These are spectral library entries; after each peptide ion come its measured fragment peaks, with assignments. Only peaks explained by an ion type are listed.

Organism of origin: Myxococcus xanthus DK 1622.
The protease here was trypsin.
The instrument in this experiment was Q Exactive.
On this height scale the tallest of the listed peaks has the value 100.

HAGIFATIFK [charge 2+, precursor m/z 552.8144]
84.08	21	immonium K-NH3
86.10	61	immonium L/I
110.07	96	immonium H
120.08	100	immonium F
129.10	34	y1-H2O
130.09	18	y1-NH3
147.11	33	y1
181.11	32	a2
209.10	56	b2
248.11	5	b3-H2O
266.12	8	b3
276.17	6	y2-H2O
294.18	34	y2
340.68	4	b7-H2O^2
351.21	4	a4
379.21	10	b4
407.26	6	y3
526.28	6	b5
597.31	7	b6
680.35	17	b7-H2O
698.36	13	b7
793.43	7	b8-H2O
811.44	5	b8
896.52	14	y8
967.56	9	y9
Est. probability: 99%

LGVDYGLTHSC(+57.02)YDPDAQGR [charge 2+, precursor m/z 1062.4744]
175.12	5	y1
232.14	11	y2
385.21	4	b4
431.24	43	y4
605.29	5	b6
643.32	100	y6
758.34	6	y7
921.41	5	y8
956.48	4	b9
957.49	4	b9 M+1
1053.98	19	prec-NH3^2
1081.44	10	y9
1168.47	17	y10
1169.47	24	y10 M+1
1305.53	16	y11
1306.53	20	y11 M+1
1406.58	5	y12
1481.65	17	b13
Est. probability: 99%

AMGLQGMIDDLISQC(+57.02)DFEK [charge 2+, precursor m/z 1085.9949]
171.11	14	int GL
175.09	16	a2
203.08	26	b2
242.15	8	int LQ
258.14	7	y2-H2O
260.11	80	b3
299.17	18	int GLQ
302.15	12	int MGL
317.13	11	int QGM
345.19	44	a4
373.19	23	b4
423.22	15	y3
430.21	19	int MGLQ
501.25	15	b5
538.25	12	y4
558.27	9	b6
689.31	11	b7
698.28	35	y5
826.33	15	y6
913.37	100	y7
1026.45	32	y8
1139.54	23	y9
1254.56	23	y10
1369.59	65	y11
1482.68	52	y12
1613.72	17	y13
1670.74	62	y14
1781.78	19	y15-NH3
1798.80	9	y15
Est. probability: 99%